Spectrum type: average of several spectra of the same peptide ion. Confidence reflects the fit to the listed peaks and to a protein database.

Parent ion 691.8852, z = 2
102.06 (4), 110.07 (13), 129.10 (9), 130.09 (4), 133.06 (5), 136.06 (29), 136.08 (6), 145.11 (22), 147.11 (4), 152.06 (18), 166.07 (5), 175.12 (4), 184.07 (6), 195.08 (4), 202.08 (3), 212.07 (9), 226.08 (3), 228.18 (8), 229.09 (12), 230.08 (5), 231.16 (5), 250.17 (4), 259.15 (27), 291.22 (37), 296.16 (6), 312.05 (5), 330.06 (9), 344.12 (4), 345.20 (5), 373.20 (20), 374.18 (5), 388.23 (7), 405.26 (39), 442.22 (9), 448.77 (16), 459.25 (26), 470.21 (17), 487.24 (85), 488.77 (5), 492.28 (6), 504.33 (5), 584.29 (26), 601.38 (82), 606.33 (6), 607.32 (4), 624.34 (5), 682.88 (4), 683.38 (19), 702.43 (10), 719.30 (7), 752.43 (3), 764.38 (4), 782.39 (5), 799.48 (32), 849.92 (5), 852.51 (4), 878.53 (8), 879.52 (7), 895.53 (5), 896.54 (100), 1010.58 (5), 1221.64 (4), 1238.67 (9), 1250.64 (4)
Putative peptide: (+144.10)-NNNPPTPVNK(+144.10)
Conf.: firm, 99%
PTMs: an iTRAQ 4-plex tag on the N-terminus and an iTRAQ 4-plex tag on K10 | Chemical formula: C54[13C]6H99N17[15N]2O18 | Backbone bonds with an ion: 9 of 9 | Order not fixed by the main ion series: none
Ions assigned: cleaved tag (145.11), internal NN (229.09), a1 (231.16), b1 (259.15), y1 (291.22), internal PPT (296.16), a2 (345.20), b2 (373.20), y2-17 (388.23), y2 (405.26), y7^2 (448.77), a3 (459.25), b3-17 (470.21), b3 (487.24), internal PPTPV (492.28), y3 (504.33), b4 (584.29), y4 (601.38), internal PPTPVN (606.33), parent-18^2 (682.88), parent-17^2 (683.38), y5 (702.43), b6-18 (764.38), b6 (782.39), y6 (799.48), y7-18 (878.53), y7-17 (879.52), y7 (896.54), y8 (1010.58)

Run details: In terms of species, the sample is from Plasmodium falciparum. Precursors were fragmented using HCD.